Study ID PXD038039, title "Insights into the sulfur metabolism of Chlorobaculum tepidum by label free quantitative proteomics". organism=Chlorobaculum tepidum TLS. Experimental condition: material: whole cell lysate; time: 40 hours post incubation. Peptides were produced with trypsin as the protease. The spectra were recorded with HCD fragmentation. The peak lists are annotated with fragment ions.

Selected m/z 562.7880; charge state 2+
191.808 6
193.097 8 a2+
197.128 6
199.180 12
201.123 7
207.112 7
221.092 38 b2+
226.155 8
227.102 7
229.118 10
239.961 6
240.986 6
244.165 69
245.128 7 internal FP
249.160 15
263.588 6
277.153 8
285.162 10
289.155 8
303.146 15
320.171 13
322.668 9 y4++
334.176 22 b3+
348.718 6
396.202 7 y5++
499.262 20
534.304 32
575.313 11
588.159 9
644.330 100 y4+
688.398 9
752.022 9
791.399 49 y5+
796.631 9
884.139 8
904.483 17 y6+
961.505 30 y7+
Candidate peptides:
  YGLFPWWR (confidence 0.99)
Chemical formula: C59H73N13O10; Calculated mass: 1123.5603 Da; Cleavages seen: 4 of 7; From protein: UDP-N-acetylenolpyruvoylglucosamine reductase (murB, Q8KD27); Protein positions: 504-511; Taxon: Chlorobaculum tepidum; Stretches of unproven order: P5-R8